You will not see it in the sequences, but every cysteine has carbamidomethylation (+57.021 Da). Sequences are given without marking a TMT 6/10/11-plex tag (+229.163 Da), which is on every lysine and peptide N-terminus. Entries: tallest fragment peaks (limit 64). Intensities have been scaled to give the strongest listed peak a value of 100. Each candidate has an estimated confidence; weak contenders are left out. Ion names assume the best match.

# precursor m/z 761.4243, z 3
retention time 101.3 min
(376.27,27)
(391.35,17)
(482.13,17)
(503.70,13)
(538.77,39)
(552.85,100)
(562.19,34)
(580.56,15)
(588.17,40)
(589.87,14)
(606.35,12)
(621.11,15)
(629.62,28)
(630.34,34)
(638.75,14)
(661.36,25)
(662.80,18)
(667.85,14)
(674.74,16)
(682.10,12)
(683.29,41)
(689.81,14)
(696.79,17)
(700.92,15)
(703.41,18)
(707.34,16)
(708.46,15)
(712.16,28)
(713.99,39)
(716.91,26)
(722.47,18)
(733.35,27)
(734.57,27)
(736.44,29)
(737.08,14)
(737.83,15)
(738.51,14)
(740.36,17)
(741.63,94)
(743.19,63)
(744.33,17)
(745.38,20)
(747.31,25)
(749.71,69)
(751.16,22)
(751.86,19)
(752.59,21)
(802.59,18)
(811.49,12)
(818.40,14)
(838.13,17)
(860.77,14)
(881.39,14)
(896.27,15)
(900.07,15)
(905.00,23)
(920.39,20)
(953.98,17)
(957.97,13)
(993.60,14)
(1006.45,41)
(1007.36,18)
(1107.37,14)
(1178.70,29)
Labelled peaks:
mz,ion
376.27,y1
562.19,y3
661.36,y4
1006.45,y7
552.85,b7(2+)
588.17,b8(2+)
737.83,b11(2+)
811.49,b12(2+)
953.98,b15(2+)
683.29,b4-H3PO4
905.00,b15-H3PO4(2+)
503.70,b7-H3PO4(2+) or y7(2+)
589.87,y9(2+) or b9-H3PO4(2+)
638.75,b9(2+) or b10-H3PO4(2+)
1178.70,y9 or b9-H3PO4
1007.36,y7 M+1
Proposed peptides:
- DLRS(ph)PLIATPTFVADK	75%
- DLRSPLIAT(ph)PTFVADK	20%
Protein's organism: Homo sapiens

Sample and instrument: Organism of origin: Homo sapiens. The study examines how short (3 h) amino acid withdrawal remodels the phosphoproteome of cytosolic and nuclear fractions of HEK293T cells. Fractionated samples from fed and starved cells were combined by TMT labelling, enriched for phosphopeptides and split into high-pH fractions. Sample details: strain: HEK293T; material: cells; extract: phosphopeptide enrichment (Fe-NTA); fraction: 1. Proteins were proteolysed with trypsin. Instrument = Orbitrap Fusion Lumos; fragmentation = CID. The fragment scans are low resolution (about ±0.5 m/z).